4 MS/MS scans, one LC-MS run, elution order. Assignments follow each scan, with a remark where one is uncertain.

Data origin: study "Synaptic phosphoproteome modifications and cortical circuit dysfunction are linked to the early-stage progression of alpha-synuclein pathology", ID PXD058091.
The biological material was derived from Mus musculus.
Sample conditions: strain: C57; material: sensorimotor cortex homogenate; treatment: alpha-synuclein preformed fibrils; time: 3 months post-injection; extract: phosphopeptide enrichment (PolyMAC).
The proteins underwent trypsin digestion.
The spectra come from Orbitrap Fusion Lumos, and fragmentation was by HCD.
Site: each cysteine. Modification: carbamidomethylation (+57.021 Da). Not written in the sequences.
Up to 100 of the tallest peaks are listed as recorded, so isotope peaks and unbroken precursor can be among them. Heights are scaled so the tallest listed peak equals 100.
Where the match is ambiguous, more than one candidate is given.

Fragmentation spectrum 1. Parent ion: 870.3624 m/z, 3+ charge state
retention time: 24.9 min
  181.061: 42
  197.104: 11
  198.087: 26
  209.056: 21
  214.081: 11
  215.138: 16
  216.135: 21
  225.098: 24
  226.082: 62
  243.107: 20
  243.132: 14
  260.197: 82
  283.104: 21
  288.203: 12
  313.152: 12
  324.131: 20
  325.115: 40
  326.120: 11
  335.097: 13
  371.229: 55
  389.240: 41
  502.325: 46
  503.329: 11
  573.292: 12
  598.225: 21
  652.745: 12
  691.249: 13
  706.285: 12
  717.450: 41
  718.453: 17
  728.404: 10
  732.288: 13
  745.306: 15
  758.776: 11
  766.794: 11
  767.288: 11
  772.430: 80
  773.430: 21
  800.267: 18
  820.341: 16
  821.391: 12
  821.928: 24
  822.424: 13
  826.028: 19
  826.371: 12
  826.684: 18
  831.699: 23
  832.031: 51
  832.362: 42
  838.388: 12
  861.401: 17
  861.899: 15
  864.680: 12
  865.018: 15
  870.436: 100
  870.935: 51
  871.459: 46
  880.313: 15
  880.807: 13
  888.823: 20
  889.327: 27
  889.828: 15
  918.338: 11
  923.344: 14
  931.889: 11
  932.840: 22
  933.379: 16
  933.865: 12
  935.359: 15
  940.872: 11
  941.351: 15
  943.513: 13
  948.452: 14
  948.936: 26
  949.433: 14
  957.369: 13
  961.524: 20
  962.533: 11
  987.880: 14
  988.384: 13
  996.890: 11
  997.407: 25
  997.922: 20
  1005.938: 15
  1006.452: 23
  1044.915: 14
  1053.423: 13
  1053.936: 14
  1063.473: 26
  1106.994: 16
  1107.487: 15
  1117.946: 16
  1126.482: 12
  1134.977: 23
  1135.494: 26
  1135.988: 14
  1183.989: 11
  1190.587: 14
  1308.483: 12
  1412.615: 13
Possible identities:
  QNGSNDSDRYS(+79.97)DNDEDSKIELK: likely, 65%
  QNGSNDS(+79.97)DRYSDNDEDSKIELK: long shot, 15%
  QNGSNDSDRY(+79.97)SDNDEDSKIELK: long shot, 10%
The fragments leave the site open.
From protein: Lamina-associated polypeptide 2, isoforms beta/delta/epsilon/gamma (Tmpo, Q61029)
Taxon: Mus musculus
Assignments for the first candidate: y2 at 260.197, y3 at 389.240, y4 at 502.325, y6 at 717.450, y8 at 961.524, y10 at 1190.587, y16++ at 997.407, y20++ at 1183.989, b2 at 243.107, y3-H2O at 371.229, y8-H2O at 943.513, y17-H3PO4++ at 1005.938, b2-H2O at 225.098, b2-NH3 at 226.082, b3-NH3 at 283.104, b6-H2O at 598.225, b9-NH3 at 957.369, b17-H3PO4++ at 941.351, precursor-NH3+++ at 864.680, y4 iso1 at 503.329, y6 iso1 at 718.453, precursor-NH3+++ iso1 at 865.018, y8 iso1 at 962.533

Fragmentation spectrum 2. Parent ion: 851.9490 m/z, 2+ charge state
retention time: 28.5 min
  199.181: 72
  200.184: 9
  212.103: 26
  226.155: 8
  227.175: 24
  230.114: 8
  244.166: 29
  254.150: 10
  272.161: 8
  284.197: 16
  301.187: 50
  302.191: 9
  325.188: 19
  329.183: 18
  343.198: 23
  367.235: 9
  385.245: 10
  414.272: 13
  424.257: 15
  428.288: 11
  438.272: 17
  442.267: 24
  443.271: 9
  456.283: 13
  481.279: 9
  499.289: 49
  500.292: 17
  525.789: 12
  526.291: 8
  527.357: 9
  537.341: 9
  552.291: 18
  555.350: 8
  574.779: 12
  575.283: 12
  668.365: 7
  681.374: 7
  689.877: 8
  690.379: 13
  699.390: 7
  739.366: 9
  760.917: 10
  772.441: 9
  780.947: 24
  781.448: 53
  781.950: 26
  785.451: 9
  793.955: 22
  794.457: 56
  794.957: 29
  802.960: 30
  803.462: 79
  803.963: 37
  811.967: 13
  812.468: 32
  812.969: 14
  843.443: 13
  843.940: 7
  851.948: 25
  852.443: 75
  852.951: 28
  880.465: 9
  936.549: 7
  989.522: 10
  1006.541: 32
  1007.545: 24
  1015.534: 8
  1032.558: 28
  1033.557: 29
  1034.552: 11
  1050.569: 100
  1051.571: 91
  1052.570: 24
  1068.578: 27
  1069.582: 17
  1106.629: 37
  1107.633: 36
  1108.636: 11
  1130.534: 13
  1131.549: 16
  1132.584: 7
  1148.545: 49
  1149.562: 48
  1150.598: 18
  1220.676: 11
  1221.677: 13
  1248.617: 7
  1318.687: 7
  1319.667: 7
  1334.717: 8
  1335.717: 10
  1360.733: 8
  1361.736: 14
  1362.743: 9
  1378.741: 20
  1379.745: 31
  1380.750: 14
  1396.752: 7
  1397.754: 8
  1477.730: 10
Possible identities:
  LIGTAVPQRTS(+79.97)PTGPK: very likely, 90%
  LIGTAVPQRT(+79.97)SPTGPK: long shot, 5%
The fragments leave the site open.
Theoretical neutral mass: 1701.8815 Da
From protein: Microtubule-associated protein RP/EB family member 3 (Mapre3, Q6PER3)
Taxon: Mus musculus
Assignments for the first candidate: y2 at 244.166, y3 at 301.187, y5 at 499.289, y10 at 1148.545, y10++ at 574.779, b2 at 227.175, b3 at 284.197, b4 at 385.245, b5 at 456.283, b6 at 555.350, y2-H2O at 226.155, y5-H2O at 481.279, y10-H3PO4 at 1050.569, y10-H2O at 1130.534, y10-H3PO4++ at 525.789, y12-H3PO4 at 1220.676, y14-H3PO4 at 1378.741, y14-H3PO4++ at 689.877, b4-H2O at 367.235, b5-H2O at 438.272, b6-H2O at 537.341, b11-H3PO4 at 1106.629, a2 at 199.181, a5 at 428.288, a6 at 527.357, precursor-H3PO4++ at 802.960, precursor-NH3++ at 843.443, precursor++ at 851.948, GTA-H2O internal at 212.103, GTA internal at 230.114, IGT-H2O internal at 254.150, IGT internal at 272.161, VPQ internal at 325.188, GTAV internal at 329.183, IGTA internal at 343.198, a2 iso1 at 200.184, y3 iso1 at 302.191, y5 iso1 at 500.292, y10-H3PO4++ iso1 at 526.291, y10++ iso1 at 575.283, precursor-NH3++ iso1 at 843.940, y10-H3PO4 iso1 at 1051.571, y10-H3PO4 iso2 at 1052.570, b11-H3PO4 iso1 at 1107.633, b11-H3PO4 iso2 at 1108.636, y12-H3PO4 iso1 at 1221.677, y14-H3PO4 iso1 at 1379.745, y14-H3PO4 iso2 at 1380.750

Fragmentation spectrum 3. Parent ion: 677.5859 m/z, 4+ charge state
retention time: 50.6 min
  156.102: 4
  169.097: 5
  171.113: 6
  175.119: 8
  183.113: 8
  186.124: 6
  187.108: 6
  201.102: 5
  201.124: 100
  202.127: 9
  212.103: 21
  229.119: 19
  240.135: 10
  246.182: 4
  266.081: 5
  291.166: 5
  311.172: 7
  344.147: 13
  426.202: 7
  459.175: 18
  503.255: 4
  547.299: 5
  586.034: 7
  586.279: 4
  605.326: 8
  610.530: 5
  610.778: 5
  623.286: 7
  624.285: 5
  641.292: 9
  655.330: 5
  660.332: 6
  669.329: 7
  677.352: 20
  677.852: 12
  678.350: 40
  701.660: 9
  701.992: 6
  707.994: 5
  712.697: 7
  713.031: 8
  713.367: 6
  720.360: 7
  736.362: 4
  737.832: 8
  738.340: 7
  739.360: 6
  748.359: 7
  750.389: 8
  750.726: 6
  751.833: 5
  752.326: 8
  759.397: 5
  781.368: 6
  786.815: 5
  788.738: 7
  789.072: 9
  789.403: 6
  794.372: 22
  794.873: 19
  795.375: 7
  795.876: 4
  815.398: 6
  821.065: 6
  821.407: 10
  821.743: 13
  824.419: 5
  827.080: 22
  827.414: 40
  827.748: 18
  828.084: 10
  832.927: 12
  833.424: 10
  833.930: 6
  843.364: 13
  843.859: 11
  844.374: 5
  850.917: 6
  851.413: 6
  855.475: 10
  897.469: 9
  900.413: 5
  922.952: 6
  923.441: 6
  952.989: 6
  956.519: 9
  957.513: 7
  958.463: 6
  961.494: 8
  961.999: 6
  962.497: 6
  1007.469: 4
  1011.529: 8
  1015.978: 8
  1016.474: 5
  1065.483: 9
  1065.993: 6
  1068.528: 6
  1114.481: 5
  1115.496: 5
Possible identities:
  DLDDLDVEKGNALTDHTSANHSLVK: near certain, 99%
Theoretical neutral mass: 2706.3097 Da
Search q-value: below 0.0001
From protein: Voltage-gated delayed rectifier potassium channel KCNH1 (Kcnh1, Q60603)
Taxon: Mus musculus
Assignments: y2 at 246.182, y8 at 855.475, y9 at 956.519, y10++ at 547.299, y12++ at 655.330, y16++ at 832.927, y18++ at 961.494, y20++ at 1068.528, y20+++ at 712.697, y21+++ at 750.389, y22+++ at 788.738, y23+++ at 827.080, b2 at 229.119, b3 at 344.147, b4 at 459.175, y16-NH3++ at 824.419, y18-NH3++ at 952.989, a2 at 201.124, a2 iso1 at 202.127, y20+++ iso1 at 713.031, y20+++ iso2 at 713.367, y21+++ iso1 at 750.726, y22+++ iso1 at 789.072, y22+++ iso2 at 789.403, y23+++ iso1 at 827.414, y23+++ iso2 at 827.748, y23+++ iso3 at 828.084, y16++ iso1 at 833.424, y16++ iso2 at 833.930, y18++ iso1 at 961.999, y18++ iso2 at 962.497

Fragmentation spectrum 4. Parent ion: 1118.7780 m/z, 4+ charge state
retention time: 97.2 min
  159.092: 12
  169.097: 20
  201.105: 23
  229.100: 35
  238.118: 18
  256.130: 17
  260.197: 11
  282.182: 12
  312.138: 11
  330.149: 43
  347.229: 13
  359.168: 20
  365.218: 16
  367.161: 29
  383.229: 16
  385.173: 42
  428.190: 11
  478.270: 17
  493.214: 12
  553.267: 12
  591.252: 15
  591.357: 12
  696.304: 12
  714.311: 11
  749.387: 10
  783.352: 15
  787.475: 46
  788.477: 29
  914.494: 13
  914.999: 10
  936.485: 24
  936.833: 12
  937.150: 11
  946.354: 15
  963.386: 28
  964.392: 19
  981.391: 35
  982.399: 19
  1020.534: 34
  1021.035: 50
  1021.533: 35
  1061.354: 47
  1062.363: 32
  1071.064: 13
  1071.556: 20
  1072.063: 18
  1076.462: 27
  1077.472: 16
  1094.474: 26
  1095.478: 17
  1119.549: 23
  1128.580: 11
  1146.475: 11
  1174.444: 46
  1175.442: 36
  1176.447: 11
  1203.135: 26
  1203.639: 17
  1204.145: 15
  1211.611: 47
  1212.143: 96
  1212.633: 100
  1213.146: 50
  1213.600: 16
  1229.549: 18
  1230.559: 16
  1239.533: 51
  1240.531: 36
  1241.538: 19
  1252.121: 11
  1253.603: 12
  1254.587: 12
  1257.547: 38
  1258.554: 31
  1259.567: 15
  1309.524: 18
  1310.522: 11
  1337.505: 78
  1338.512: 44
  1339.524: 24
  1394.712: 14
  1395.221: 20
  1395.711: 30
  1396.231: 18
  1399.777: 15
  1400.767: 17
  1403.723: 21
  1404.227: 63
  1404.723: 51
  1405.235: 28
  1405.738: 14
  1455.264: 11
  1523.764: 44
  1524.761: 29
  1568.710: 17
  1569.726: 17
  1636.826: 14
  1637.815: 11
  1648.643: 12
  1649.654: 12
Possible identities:
  RSDS(+79.97)YQEDIYPMTPGTEPALTPDEWLGGINRDPVLMSLK: very likely, 85%
Theoretical neutral mass: 4471.0753 Da
From protein: Coronin-2B (Coro2b, Q8BH44)
Taxon: Mus musculus
Assignments: y2 at 260.197, y3 at 347.229, y4 at 478.270, y5 at 591.357, y7 at 787.475, y13 at 1399.777, y16++ at 914.494, y18++ at 1020.534, y19++ at 1071.064, y26++ at 1403.723, b3 at 359.168, b8 at 1061.354, b9 at 1174.444, b10 at 1337.505, y22-NH3++ at 1203.135, y26-H2O++ at 1394.712, b4-H3PO4 at 428.190, b5-H3PO4 at 591.252, b8-H3PO4 at 963.386, b9-H3PO4 at 1076.462, b10-H3PO4 at 1239.533, b13-H2O at 1648.643, TPG-H2O internal at 238.118, TPG internal at 256.130, PAL internal at 282.182, PMT-H2O internal at 312.138, PMT internal at 330.149, PALT internal at 383.229, PGTE internal at 385.173, YPMT internal at 493.214, immonium W at 159.092, y7 iso1 at 788.477, y16++ iso1 at 914.999, b8-H3PO4 iso1 at 964.392, y18++ iso1 at 1021.035, y18++ iso2 at 1021.533, b8 iso1 at 1062.363, b9-H3PO4 iso1 at 1077.472, b9 iso1 at 1175.442, b9 iso2 at 1176.447, y22-NH3++ iso1 at 1203.639, y22-NH3++ iso2 at 1204.145, b10-H3PO4 iso1 at 1240.531, b10-H3PO4 iso2 at 1241.538, b10 iso1 at 1338.512, b10 iso2 at 1339.524, y26-H2O++ iso1 at 1395.221, y26-H2O++ iso2 at 1395.711, y26++ iso1 at 1404.227, y26++ iso2 at 1404.723, y26++ iso3 at 1405.235, b13-H2O iso1 at 1649.654